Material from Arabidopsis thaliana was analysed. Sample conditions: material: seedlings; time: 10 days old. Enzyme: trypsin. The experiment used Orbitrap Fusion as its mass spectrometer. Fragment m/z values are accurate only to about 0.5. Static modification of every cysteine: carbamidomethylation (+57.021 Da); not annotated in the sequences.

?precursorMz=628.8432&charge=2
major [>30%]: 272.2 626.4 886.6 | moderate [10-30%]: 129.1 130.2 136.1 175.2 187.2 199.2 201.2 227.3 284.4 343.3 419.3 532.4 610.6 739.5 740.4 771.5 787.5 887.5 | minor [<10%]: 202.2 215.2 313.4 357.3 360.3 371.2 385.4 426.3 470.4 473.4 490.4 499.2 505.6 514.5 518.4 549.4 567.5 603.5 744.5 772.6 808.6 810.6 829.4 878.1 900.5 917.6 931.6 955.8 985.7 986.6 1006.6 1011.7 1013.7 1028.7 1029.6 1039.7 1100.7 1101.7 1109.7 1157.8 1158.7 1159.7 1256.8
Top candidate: VGDVFLPPWAR [confident]
Chemical formula: C61H89N15O14
Calculated mass: 1255.6713 Da
Mass error: +0.4 ppm
Cleavages seen: 8 of 10
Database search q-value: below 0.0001
Ion assignments: 129.1 = a(2), 175.2 = y(1), 272.2 = b(3), 343.3 = a(4), 371.2 = b(4), 490.4 = a(5), 518.4 = b(5), 626.4 = y(5), 739.5 = y(6), 740.4 = y(6) isotope, 886.6 = y(7), 887.5 = y(7) isotope, 985.7 = y(8), 1011.7 = b(9), 1100.7 = y(9), 1101.7 = y(9) isotope, 1157.8 = y(10), 1158.7 = y(10) isotope